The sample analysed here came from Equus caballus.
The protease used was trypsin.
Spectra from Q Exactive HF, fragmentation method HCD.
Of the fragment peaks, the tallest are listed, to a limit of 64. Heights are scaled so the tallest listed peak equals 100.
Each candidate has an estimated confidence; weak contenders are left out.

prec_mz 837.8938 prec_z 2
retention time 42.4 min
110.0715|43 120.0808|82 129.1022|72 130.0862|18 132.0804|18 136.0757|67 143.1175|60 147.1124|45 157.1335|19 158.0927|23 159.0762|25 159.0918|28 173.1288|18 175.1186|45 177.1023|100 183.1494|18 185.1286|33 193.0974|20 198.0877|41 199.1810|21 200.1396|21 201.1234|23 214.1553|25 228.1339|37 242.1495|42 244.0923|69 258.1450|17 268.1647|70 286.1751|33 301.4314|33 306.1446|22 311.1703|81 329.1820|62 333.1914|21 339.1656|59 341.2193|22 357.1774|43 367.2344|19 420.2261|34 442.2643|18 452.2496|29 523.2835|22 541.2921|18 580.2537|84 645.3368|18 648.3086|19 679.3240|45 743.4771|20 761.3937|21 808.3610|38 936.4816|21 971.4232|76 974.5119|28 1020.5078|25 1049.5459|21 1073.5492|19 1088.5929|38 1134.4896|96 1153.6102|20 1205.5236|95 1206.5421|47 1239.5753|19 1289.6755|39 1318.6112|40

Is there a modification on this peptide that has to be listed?
Yes (carbamidomethylation on C11).

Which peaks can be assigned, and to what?
1134.4896 -> y8, 1205.5236 -> y9, 580.2537 -> y4, 971.4232 -> y7, 129.1022 -> y1-H2O, 244.0923 -> b3, 136.0757 -> Y immonium, 329.1820 -> a4, 339.1656 -> b4-H2O, 147.1124 -> y1, 679.3240 -> y5, 357.1774 -> b4, 1318.6112 -> y10, 808.3610 -> y6, 228.1339 -> internal GGL, 420.2261 -> y3, 452.2496 -> b5-H2O, 159.0918 -> W immonium, 159.0762 -> a2, 341.2193 -> internal GGLL, 523.2835 -> b6-H2O, 333.1914 -> y2, 130.0862 -> y1-NH3, 541.2921 -> b6

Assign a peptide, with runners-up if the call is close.
EGGLLAYYEVC[Carbamidomethyl]SWK
Estimated probability: 0.99

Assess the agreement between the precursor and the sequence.
By calculation the m/z is 837.8952, which means an error of -1.7 ppm.

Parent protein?
Chitotriosidase-1 (CHIT1, F7AJP3), residues 297 to 310 (other genes whose proteins hold it: 2).